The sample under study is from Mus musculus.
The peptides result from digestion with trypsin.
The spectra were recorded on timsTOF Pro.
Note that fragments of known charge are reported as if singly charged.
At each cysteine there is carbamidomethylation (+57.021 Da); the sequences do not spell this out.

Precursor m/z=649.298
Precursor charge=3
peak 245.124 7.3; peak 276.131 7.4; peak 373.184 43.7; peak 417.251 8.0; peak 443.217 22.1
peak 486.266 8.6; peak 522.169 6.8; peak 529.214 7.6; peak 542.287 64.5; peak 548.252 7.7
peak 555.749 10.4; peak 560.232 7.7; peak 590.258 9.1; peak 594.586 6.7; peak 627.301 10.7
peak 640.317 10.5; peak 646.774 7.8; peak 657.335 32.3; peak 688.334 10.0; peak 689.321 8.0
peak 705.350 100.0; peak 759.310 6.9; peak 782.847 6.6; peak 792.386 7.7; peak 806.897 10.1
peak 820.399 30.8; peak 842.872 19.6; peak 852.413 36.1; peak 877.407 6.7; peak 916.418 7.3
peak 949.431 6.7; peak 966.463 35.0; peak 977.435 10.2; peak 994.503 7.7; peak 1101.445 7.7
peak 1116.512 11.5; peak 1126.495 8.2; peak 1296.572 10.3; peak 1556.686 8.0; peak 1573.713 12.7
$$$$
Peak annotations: y3 +MHR 443.217, y4 +V 542.287, y5 +Y 705.350, y6 +F 852.413, y7 +N 966.463, y8 +C 1126.495, y12 1573.713, b2 +PF 245.124, b3 +Q 373.184, b4 +L 486.266, b6 +GN 657.335, b7 +Y 820.399, y5-NH3 688.334, y7-NH3 949.431, y12-NH3 1556.686, y13-NH3^2 842.872, y14-NH3^2 916.418, b6-NH3 640.317
Peptide call: PFQLGNYCNFYVMHR
Chance of being right: 0.99
Molecular formula: C89H124N24O22S2; Monoisotopic mass: 1944.8763 Da; Cleavages seen: 10 of 14; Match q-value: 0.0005; Protein: Cell division cycle and apoptosis regulator protein 1 (Ccar1, Q8CH18); Residues: 407-421; Protein's organism: Mus musculus; Order not shown by the fragments: P1-F2, G5-N6, M13-R15